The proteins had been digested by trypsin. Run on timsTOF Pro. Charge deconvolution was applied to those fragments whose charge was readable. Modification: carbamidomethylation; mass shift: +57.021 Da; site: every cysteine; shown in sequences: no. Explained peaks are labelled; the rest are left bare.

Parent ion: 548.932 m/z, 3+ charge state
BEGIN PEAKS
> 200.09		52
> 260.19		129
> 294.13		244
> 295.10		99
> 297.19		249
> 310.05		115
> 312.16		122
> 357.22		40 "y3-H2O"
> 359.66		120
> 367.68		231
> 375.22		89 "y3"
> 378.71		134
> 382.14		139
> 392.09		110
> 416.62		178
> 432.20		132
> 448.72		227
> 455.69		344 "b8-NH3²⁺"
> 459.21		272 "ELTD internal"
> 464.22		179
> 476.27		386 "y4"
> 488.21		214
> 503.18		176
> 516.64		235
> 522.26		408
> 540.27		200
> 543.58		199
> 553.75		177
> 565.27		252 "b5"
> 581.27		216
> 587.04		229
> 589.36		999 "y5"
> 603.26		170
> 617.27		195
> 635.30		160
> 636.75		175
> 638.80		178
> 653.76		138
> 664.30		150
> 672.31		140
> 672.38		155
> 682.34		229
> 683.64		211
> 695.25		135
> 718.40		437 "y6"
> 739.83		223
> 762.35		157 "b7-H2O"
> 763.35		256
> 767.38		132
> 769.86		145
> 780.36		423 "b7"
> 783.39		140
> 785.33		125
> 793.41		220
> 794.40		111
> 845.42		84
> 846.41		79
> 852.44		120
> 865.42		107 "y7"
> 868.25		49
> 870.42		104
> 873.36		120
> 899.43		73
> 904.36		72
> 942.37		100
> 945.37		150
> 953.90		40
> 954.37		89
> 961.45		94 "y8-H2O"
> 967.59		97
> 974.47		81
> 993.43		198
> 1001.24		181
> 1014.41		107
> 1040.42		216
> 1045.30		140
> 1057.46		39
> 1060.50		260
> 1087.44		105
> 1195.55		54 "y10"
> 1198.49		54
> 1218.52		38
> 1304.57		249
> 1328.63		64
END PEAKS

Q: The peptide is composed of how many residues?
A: 14 residues in total.

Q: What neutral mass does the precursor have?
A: 1643.774 Da, i.e. (m/z − 1.00728) × 3.

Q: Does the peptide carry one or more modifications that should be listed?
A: Yes, specifically oxidation on M8.

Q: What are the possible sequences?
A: AQLHDTNM[Oxidation]ELTDLK, very high